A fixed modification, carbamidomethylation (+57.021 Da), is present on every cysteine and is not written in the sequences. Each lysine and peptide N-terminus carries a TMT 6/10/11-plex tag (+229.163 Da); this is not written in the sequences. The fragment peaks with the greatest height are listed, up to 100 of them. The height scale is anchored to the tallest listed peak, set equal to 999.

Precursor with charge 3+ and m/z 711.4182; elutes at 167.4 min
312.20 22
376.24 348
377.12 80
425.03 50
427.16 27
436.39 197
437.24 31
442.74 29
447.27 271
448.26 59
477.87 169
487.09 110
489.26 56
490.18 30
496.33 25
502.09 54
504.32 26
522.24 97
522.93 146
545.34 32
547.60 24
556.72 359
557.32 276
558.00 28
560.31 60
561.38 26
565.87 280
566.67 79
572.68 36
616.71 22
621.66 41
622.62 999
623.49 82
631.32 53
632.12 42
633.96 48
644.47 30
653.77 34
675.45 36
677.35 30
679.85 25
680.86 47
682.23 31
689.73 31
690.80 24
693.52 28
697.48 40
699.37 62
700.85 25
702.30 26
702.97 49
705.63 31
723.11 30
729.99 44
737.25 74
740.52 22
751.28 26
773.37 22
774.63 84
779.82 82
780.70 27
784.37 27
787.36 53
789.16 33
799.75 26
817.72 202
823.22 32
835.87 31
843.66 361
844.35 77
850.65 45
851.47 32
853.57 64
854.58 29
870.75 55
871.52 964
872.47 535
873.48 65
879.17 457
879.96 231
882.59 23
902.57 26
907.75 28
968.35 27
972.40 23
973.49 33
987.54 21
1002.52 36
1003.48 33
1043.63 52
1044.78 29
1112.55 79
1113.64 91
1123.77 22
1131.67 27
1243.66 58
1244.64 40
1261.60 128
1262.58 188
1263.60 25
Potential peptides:
  ISGLVTTAASMPVDIAK - very high, 99%
Elemental formula: C89[13C]8H168N20[15N]2O28S; Precursor mass error: -0.0 ppm; Share of listed intensity explained: 61%; Cleavages seen: 9 of 16; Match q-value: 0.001; Protein: Mitochondrial 2-oxoglutarate/malate carrier protein (SLC25A11, Q02978); Taxon: Homo sapiens; Neutral mass: 2131.233 Da
Fragment matches: b11-18^2 (622.62), y6 (871.52), y6 13C (872.47), b16^2 (879.17), b15^2 (843.66), b10-18^2 (556.72), y1 (376.24), b10^2 (565.87), y2 (447.27), y6^2 (436.39), b8-18^2 (477.87), b11 (1261.60), b8^2 or b3 (487.09), b9^2 (522.24), y5 (774.63), y1 13C (377.12), b5 (699.37), y3 (560.31), y2 13C (448.26), b9 (1043.63), y4 (675.45), y7 (1002.52), y8^2 (545.34), b9 13C (1044.78), y3 13C (561.38)

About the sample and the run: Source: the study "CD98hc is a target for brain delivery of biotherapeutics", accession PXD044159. Organism: Homo sapiens. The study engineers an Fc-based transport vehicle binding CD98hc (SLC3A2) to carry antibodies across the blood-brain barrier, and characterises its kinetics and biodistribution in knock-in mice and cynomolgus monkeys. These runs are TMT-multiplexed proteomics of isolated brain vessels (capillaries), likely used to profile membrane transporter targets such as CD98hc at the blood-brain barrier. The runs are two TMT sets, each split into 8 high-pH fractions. Protease used: trypsin. Setup: Orbitrap Fusion, CID. Fragment tolerance: 0.5 m/z.